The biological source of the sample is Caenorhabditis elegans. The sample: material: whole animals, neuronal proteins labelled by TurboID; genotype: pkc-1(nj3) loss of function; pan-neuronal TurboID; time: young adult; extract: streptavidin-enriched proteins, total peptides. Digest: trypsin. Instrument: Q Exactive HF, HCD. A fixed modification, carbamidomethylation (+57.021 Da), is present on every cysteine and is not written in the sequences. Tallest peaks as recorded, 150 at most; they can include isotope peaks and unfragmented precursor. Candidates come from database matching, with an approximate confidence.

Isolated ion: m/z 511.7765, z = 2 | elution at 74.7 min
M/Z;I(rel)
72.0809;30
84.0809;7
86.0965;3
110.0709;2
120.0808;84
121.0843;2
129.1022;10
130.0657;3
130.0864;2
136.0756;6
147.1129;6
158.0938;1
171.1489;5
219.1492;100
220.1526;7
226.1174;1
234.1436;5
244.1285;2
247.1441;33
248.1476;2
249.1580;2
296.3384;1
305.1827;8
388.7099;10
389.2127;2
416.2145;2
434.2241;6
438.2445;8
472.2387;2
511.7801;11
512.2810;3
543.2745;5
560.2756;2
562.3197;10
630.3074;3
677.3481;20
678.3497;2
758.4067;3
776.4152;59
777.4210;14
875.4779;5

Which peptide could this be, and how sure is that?
FVVDKEASK
Assignment confidence: 90%
Close rivals: none close

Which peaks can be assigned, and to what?
mz,ion
72.0809,Imm-V
84.0809,Imm-K-NH3
120.0808,Imm-F
121.0843,Imm-F iso1
129.1022,y1-H2O
130.0864,y1-NH3
147.1129,y1
219.1492,a2
220.1526,a2 iso1
234.1436,y2
244.1285,internal-DK
247.1441,b2
248.1476,b2 iso1
305.1827,y3
388.7099,y7++
389.2127,y7++ iso1
416.2145,y4-H2O
434.2241,y4
438.2445,y8++
472.2387,internal-VDKE
511.7801,precursor++
512.2810,precursor++ iso1
562.3197,y5
677.3481,y6
678.3497,y6 iso1
758.4067,y7-H2O
776.4152,y7
777.4210,y7 iso1
875.4779,y8

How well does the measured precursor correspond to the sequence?
m/z calculated: 511.7795. Resulting error: -5.8 ppm.

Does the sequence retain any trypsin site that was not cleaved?
1 found, after K5.

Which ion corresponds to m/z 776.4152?
The peak at m/z 776.4152 is the ion y7, which here means the last 7 residues (VDKEASK), charge 1+.